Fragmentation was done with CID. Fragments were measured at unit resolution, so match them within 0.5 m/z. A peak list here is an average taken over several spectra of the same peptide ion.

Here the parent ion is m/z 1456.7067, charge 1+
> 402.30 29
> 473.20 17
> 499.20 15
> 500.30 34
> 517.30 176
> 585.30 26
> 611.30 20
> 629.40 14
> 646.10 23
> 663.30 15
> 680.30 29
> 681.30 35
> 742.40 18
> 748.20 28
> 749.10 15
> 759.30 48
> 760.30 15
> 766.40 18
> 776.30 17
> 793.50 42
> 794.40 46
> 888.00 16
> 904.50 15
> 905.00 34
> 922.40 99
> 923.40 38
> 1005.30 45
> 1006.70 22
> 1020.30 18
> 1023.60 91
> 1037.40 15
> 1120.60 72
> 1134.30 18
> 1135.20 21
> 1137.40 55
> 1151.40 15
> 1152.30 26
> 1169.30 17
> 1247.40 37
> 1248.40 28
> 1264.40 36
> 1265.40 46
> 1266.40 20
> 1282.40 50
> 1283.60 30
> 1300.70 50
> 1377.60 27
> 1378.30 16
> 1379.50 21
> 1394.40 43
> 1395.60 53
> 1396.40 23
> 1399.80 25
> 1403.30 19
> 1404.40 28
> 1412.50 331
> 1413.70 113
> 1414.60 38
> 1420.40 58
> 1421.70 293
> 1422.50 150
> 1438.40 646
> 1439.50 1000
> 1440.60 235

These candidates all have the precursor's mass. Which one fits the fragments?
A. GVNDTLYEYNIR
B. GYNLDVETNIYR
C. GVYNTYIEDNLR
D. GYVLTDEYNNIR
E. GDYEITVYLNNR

C = GVYNTYIEDNLR.

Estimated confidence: 0.99
Labelled peaks:
prec-NH3	1439.50
prec-H2O	1438.40
y4	517.30
y7 or b8-H2O	922.40
y8	1023.60